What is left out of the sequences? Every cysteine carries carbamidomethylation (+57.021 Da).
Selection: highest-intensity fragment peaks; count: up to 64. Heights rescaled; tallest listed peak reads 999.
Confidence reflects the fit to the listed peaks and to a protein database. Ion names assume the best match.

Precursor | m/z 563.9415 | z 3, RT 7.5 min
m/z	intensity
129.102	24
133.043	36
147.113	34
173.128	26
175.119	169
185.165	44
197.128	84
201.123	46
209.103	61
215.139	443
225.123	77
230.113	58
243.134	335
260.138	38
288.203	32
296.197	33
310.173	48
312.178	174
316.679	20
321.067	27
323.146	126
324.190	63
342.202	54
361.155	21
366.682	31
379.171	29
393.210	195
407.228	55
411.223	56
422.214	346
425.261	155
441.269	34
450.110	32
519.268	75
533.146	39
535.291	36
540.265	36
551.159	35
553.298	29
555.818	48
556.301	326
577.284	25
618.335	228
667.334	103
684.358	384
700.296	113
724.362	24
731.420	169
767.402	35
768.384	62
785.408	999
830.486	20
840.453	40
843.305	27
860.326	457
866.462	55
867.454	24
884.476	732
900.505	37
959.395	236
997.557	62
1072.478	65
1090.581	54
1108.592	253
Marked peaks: 147.113 -> y1 +K | 310.173 -> y2 +Y | 411.223 -> y3 +T | 540.265 -> y4 +E | 700.296 -> y5 +C | 860.326 -> y6 +C | 959.395 -> y7 +V | 1072.478 -> y8 +L | 209.103 -> b2 +AH | 323.146 -> b3 +N | 422.214 -> b4 +V | 519.268 -> b5 +P | 260.138 -> b5++ | 618.335 -> b6 +V | 731.420 -> b7 +L | 830.486 -> b8 +V | 129.102 -> y1-H2O | 393.210 -> y3-H2O | 843.305 -> y6-NH3 | 296.197 -> internal VPV | 450.110 -> internal CCE | 551.159 -> internal CCET | 133.043 -> immonium C(cam)
Putative peptide: AHNVPVLVCCETYK
Conf.: 0.99
Also possible: -
Monoisotopic mass: 1688.8014 Da
Precursor error: +0.7 ppm
Share of listed intensity explained: 32%

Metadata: Proteolytic enzyme: trypsin. The instrument was Orbitrap Fusion Lumos.